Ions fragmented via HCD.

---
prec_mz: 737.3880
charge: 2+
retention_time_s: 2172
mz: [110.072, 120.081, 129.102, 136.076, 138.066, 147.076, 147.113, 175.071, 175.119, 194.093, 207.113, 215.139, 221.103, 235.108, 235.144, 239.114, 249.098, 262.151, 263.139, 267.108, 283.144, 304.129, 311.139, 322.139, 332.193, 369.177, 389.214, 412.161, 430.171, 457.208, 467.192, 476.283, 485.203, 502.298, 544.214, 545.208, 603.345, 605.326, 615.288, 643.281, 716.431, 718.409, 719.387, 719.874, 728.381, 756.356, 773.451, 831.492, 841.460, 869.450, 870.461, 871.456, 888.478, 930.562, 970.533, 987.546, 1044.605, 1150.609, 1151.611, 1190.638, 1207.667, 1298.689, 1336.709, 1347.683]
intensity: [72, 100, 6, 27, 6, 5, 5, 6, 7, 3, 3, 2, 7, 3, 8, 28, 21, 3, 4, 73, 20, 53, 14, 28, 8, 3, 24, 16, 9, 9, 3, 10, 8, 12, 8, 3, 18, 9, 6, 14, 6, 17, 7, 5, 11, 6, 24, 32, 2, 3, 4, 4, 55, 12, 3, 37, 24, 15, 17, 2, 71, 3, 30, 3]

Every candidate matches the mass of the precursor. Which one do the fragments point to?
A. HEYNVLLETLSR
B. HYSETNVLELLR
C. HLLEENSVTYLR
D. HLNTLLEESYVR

A, which is HEYNVLLETLSR.

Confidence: very high
Peak annotations: 110.072: immonium H; 136.076: immonium Y; 175.119: y1; 215.139: int TL; 239.114: a2; 249.098: b2-H2O; 262.151: y2; 267.108: b2; 412.161: b3-H2O; 430.171: b3; 476.283: y4; 544.214: b4; 605.326: y5; 615.288: a5; 643.281: b5; 718.409: y6; 728.381: parent-H2O++; 831.492: y7; 841.460: a7; 869.450: b7; 930.562: y8; 1044.605: y9; 1190.638: y10-NH3; 1207.667: y10; 1336.709: y11